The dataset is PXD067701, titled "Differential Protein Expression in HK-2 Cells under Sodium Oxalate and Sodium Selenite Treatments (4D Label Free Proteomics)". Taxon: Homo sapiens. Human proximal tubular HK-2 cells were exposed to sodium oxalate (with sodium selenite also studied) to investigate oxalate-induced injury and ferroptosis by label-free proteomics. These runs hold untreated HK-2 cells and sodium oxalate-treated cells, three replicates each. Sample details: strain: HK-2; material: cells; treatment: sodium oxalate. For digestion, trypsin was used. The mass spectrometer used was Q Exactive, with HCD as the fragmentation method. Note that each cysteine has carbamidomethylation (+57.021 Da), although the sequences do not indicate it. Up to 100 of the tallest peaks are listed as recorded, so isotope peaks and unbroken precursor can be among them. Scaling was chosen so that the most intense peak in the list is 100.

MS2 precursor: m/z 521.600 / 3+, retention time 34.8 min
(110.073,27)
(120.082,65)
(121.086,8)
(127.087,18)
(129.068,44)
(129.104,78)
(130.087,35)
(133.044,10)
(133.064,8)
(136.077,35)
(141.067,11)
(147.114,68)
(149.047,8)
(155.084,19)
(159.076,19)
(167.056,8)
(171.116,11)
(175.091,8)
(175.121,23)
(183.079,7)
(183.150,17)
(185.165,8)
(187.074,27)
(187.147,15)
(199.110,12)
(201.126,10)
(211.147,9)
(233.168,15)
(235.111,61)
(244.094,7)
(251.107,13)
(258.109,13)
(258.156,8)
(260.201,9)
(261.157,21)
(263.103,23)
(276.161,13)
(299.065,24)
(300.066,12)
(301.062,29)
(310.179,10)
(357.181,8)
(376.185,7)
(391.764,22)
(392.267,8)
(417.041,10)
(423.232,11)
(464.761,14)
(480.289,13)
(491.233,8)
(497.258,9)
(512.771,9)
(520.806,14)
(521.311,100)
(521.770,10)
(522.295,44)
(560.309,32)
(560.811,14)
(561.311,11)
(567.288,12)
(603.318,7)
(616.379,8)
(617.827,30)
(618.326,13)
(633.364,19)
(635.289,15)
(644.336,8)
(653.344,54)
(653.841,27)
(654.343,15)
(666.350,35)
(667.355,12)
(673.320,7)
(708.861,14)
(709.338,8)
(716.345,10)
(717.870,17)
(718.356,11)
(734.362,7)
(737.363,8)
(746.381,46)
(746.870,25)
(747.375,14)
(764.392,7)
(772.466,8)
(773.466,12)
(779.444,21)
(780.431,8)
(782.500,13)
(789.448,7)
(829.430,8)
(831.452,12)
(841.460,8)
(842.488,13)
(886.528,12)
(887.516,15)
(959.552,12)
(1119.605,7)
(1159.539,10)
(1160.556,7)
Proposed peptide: AGEADCGLRPLFEK (prob. 0.99)
Mods: only the fixed ones | Calculated mass: 1561.7559 Da | Explained intensity: 39% | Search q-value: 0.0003 | Species: Bos taurus | Specificity: one end was not made by the enzyme | Residues whose order the peaks leave open: G7-L8, P10-L11
Marked peaks:
* 120.082 = Imm-F
* 121.086 = Imm-F 13C
* 129.068 = b2
* 129.104 = y1-H2O
* 130.087 = y1-NH3
* 133.044 = Imm-C(cam)
* 147.114 = y1
* 258.109 = b3
* 276.161 = y2
* 423.232 = y3
* 480.289 = y8++
* 560.309 = y9++
* 560.811 = y9++ 13C
* 561.311 = y9++ 13C2
* 617.827 = y10++
* 618.326 = y10++ 13C
* 633.364 = y5
* 644.336 = y11-H2O++
* 653.344 = y11++
* 653.841 = y11++ 13C
* 654.343 = y11++ 13C2
* 708.861 = y12-H2O++
* 709.338 = y12-NH3++
* 717.870 = y12++
* 737.363 = y13-H2O++
* 746.381 = y13++
* 789.448 = y6
* 959.552 = y8
* 1119.605 = y9